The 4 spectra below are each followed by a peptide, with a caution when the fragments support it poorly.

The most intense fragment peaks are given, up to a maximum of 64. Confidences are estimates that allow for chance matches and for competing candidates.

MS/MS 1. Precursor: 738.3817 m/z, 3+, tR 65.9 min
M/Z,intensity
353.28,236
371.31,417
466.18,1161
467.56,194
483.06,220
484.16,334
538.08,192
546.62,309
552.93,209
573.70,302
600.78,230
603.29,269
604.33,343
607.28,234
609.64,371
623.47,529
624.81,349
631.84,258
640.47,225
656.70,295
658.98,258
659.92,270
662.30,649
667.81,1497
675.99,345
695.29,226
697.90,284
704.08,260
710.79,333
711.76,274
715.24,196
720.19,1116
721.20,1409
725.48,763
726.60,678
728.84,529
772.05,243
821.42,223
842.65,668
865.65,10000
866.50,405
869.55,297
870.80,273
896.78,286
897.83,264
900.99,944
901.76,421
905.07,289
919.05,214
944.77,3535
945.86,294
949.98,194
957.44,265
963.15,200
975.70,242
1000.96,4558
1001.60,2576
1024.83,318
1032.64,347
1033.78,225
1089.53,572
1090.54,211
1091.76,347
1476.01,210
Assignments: 1091.76 b10 | 725.48 b14^2 | 869.55 b18^2
Sequences that fit: {"RPRPGSRRGAPSSSGGSSSSGPK selected as M+1": "30%", "EKLQRELQETTQQNHAMK selected as M+1": "15%"}
Neutral mass: 2212.123 Da (M+1 peak)

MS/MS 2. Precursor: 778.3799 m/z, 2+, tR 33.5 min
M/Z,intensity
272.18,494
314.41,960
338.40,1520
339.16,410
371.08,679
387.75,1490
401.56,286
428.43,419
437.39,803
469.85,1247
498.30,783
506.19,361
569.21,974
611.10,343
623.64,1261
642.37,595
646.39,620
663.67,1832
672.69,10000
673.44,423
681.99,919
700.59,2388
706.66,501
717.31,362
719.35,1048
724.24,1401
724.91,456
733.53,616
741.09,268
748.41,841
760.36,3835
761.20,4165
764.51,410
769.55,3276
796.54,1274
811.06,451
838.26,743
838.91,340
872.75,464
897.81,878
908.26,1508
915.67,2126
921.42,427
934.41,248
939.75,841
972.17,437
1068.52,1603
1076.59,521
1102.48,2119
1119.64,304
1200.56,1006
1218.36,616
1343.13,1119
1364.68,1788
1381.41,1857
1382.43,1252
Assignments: 338.40 y2 +YR | 437.39 y3 +V | 724.24 y6 +TGE | 838.26 y7 +N | 1068.52 y9 +ET | 672.69 y11^2 +TC[+71.0371] | 314.41 b3 +IVT | 1119.64 b10 | 1381.41 b12 +VY | 921.42 y8-H2O | 1102.48 b10-NH3 | 1200.56 b11-H2O | 1364.68 b12-NH3 | 769.55 precursor-H2O^2 | 1382.43 b12 isotope
Sequences that fit: {"IVTC[+71.0371]ETNTGEVYR": "90%"}
Organism: Homo sapiens
Neutral mass: 1554.745 Da

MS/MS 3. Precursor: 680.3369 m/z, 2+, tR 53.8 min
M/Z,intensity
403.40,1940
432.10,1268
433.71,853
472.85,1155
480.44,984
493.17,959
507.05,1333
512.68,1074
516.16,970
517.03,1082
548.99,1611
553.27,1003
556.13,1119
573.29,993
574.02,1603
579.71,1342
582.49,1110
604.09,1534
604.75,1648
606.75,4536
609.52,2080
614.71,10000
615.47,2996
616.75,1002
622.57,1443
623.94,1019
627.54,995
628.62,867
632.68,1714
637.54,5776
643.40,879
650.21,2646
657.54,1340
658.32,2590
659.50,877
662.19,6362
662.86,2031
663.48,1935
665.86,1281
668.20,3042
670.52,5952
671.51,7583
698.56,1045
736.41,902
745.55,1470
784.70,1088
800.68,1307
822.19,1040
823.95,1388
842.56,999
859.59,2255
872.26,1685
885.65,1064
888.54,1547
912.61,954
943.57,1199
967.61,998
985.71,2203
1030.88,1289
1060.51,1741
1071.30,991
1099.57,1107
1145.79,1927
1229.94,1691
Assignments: 745.55 y8 | 859.59 y10 +GG | 516.16 y13^2 +GGG | 842.56 y10-NH3
Sequences that fit: {"GRGGGGGGGGGGGGRER selected as M+2": "30%"}
Neutral mass: 1358.659 Da (M+2 peak)

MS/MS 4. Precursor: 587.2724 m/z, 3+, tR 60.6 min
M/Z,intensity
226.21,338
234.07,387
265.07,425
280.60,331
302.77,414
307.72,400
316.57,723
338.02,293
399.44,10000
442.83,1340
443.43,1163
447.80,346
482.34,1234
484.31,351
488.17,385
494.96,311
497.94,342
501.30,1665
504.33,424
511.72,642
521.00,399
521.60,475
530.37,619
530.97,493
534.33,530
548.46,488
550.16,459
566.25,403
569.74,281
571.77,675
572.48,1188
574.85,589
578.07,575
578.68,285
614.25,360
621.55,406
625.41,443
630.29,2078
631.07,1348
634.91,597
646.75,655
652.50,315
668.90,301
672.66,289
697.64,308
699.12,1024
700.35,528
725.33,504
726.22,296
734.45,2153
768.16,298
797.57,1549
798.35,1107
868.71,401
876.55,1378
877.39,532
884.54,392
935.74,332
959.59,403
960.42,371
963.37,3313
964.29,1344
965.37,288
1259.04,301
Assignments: no assignments
Sequences that fit: unassigned
Neutral mass: 1758.795 Da

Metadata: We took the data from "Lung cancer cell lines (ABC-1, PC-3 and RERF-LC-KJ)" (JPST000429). The sample originates from Homo sapiens. Digestion: trypsin. Fragment spectra were generated by CID and measured on LTQ Orbitrap. Fragment m/z values are accurate only to about 0.5.